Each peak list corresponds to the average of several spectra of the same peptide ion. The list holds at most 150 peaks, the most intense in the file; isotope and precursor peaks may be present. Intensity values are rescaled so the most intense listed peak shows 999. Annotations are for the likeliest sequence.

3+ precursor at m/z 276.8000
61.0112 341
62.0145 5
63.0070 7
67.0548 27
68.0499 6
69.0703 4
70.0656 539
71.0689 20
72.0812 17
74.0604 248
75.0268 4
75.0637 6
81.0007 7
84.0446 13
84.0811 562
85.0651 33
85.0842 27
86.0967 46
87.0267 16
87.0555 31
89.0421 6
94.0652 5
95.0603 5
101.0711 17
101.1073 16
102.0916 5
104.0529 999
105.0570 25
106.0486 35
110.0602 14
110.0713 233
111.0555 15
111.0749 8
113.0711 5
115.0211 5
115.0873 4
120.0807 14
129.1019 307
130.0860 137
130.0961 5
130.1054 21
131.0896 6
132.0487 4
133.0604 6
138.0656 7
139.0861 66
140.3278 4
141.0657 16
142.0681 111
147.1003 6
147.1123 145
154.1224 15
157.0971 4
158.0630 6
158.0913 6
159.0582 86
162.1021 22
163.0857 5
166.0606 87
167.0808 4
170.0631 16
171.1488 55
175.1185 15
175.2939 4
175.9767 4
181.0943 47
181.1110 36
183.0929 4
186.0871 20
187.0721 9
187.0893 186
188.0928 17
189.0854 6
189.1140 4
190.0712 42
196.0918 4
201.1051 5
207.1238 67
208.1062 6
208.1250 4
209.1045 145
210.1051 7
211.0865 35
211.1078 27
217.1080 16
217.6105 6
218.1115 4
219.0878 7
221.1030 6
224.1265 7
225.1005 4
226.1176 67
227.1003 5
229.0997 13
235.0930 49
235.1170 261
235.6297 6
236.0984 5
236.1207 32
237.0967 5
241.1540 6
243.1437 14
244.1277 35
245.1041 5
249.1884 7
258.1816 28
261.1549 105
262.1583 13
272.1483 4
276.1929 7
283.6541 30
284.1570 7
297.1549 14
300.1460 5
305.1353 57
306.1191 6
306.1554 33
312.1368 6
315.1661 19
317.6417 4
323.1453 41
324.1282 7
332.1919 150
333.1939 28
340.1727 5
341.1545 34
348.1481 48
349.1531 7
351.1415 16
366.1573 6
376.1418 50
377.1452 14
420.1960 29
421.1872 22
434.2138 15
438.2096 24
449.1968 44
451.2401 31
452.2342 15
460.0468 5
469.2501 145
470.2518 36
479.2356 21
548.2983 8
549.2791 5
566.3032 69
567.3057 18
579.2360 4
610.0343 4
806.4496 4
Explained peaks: imm. P = 70.0656 | imm. P 13C = 71.0689 | y1^2+ = 74.0604 | imm. K-NH3 = 84.0811 | imm. K-NH3 13C = 85.0842 | imm. N = 87.0555 | imm. K = 101.1073 | imm. M = 104.0529 | imm. M 13C = 105.0570 | imm. H = 110.0713 | imm. H 13C = 111.0749 | y1-H2O = 129.1019 | y1-NH3 = 130.0860 | y1-H2O 13C = 130.1054 | y1-NH3 13C = 131.0896 | y1 = 147.1123 | internal AN-CO = 158.0913 | internal HA-CO = 181.1110 | internal AN = 186.0871 | internal MP-CO = 201.1051 | internal PH-CO = 207.1238 | internal PH-CO 13C = 208.1250 | internal HA = 209.1045 | internal HA 13C = 210.1051 | internal MP = 229.0997 | a2 = 235.0930 | internal PH = 235.1170 | a2 13C = 236.0984 | internal PH 13C = 236.1207 | y2-H2O = 243.1437 | y2-NH3 = 244.1277 | y2 = 261.1549 | y2 13C = 262.1583 | y5^2+ = 283.6541 | y5^2+ 13C = 284.1570 | internal PHA = 306.1554 | y3-NH3 = 315.1661 | internal HAN = 323.1453 | y3 = 332.1919 | y3 13C = 333.1939 | internal MPH = 366.1573 | internal PHAN = 420.1960 | y4-H2O = 451.2401 | y4 = 469.2501 | y4 13C = 470.2518 | y5-NH3 = 549.2791 | y5 = 566.3032 | y5 13C = 567.3057
Assignment: MMPHANK - 0.99
Calculated monoisotopic mass: 827.3782 Da | Protein: Apolipoprotein A-IV (Apoa4, P06728) | Residues: 113-119 | Taxon: Mus musculus

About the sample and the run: In terms of species, the sample is from Mus musculus. Ion dissociation was performed by HCD.